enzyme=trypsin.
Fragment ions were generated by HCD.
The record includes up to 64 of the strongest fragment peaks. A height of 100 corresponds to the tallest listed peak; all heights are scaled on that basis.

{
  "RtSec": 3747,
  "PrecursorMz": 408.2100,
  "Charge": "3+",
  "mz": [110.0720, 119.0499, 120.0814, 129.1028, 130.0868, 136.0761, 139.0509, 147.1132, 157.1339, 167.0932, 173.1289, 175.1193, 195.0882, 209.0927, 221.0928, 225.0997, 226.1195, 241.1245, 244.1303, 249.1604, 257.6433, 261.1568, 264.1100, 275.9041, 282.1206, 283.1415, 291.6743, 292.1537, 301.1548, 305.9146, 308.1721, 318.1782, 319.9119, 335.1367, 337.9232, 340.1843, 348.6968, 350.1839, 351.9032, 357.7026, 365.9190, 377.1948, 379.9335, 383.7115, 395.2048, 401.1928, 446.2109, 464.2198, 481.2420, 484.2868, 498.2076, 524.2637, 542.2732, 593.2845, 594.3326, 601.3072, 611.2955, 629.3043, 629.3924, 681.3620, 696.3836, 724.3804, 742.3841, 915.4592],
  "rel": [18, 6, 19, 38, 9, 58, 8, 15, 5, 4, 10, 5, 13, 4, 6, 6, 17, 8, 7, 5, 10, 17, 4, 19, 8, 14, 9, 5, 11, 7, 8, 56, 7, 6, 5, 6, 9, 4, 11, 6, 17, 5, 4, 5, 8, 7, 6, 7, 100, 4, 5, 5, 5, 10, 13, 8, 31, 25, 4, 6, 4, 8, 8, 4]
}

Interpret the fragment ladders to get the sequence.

The precursor appears at m/z 408.2100 with charge 3+; its neutral mass is 1221.608 Da.

For the y series, read from the C-terminus and start from water plus a proton (19.018):
y1 147.1132: +128.0954 = K
y2 261.1568: +114.0436 = N
y3 318.1782: +57.0214 = G
y4 481.2420: +163.0638 = Y
y6 681.3620: +200.1200 = a mass that would fit L/I + S, or T + V
y8 915.4592: +234.0972 = a mass that would fit A + Y, or F + S, or H + P
Subtract the last y ion from the whole peptide (MH+): 307.16 = a gap, not read here

b-ion series, N-terminus onward, starting at 1.007 (a proton):
b? 308.1721: +307.1648 = a gap, not read here
b? 395.2048: +87.0327 = S
b? 542.2732: +147.0684 = F
b? 629.3043: +87.0311 = S
b? 742.3841: +113.0798 = L/I

Result: [307.1648]SFSLYGNK, incomplete where a mass is shown. I and L are not distinguished.

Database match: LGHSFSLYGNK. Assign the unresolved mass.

- LGH: calculated 307.164, observed 307.1648
Calculated mass 1221.614 Da; observed 1221.608 Da.

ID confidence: 0.90
Marked peaks:
| m/z | ion |
|---|---|
| 110.0720 | imm H |
| 120.0814 | imm F |
| 129.1028 | y1-H2O+ |
| 130.0868 | y1-NH3+ |
| 136.0761 | imm Y |
| 147.1132 | y1+ |
| 167.0932 | int GH-CO |
| 195.0882 | int GH |
| 221.0928 | int YG |
| 225.0997 | int HS |
| 241.1245 | y4++ |
| 244.1303 | y2-NH3+ |
| 261.1568 | y2+ |
| 264.1100 | int GHS-H2O |
| 282.1206 | int GHS |
| 301.1548 | y3-NH3+ |
| 308.1721 | b3+ |
| 318.1782 | y3+ |
| 335.1367 | int YGN |
| 377.1948 | b4-H2O+ |
| 395.2048 | b4+ |
| 464.2198 | y4-NH3+ |
| 481.2420 | y4+ |
| 524.2637 | b5-H2O+ |
| 542.2732 | b5+ |
| 601.3072 | a6+ |
| 611.2955 | b6-H2O+ |
| 629.3043 | b6+ |
| 681.3620 | y6+ |
| 724.3804 | b7-H2O+ |
| 742.3841 | b7+ |
| 915.4592 | y8+ |